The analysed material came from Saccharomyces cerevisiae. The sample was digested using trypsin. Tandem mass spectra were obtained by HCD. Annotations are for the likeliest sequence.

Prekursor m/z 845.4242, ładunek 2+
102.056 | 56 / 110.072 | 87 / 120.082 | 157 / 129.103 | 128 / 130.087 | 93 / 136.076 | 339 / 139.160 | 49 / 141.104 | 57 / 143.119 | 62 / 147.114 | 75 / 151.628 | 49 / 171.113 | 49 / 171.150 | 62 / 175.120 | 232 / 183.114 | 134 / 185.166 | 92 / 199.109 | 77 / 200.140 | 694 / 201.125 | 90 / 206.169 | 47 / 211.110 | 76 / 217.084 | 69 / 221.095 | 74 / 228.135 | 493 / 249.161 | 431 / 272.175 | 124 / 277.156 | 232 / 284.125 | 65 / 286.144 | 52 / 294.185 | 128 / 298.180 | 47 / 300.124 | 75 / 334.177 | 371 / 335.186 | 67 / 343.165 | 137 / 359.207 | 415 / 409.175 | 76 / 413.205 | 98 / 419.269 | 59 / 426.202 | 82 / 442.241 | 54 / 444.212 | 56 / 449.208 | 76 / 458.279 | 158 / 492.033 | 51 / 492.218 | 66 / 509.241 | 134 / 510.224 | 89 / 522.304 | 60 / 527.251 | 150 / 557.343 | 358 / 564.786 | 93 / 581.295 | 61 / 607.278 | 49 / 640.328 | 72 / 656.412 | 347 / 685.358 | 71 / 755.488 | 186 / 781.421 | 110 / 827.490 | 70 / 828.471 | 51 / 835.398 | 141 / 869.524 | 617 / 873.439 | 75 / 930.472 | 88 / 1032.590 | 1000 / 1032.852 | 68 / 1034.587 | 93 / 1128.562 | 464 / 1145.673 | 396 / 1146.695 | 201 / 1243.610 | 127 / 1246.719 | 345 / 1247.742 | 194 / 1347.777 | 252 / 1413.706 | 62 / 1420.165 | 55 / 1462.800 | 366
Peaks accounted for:
147.114: y(1)
294.185: y(2)
522.304: y(4)
685.358: y(5)
873.439: y(7)
930.472: y(8)
1128.562: y(10)
564.786: y(10)++
1243.610: y(11)
1413.706: y(13)
277.156: b(2)
334.177: b(3)
129.103: y(1)-H2O
130.087: y(1)-NH3
249.161: a(2)
409.175: internal GTSY
449.208: internal YGLD
607.278: internal PTGTSY
120.082: imm. F
136.076: imm. Y
Candidates, best first:
- LYGLDPTGTSYIDFK (99%)
Modifications: none
Chemical formula: C79H116N16O25
Theoretical neutral mass: 1688.8298 Da
Explained intensity: 25%
Cleavages seen: 10 of 14
Protein match: Acetyl-CoA carboxylase, mitochondrial (HFA1, P32874)
Location: 497-511
Organism: Saccharomyces cerevisiae
Neutral mass: 1688.834 Da
Another precursor seems to contribute: NLDTTLYNVVVVSPR (2+, m/z 845.47): y(1) 175.120, b(2) 228.135, y(2) 272.175, b(3) 343.165, y(3) 359.207, b(4) 444.212, y(5) 557.343, y(6) 656.412, y(8) 869.524, y(9) 1032.590, y(10) 1145.673, y(11) 1246.719, y(12) 1347.777, y(13) 1462.800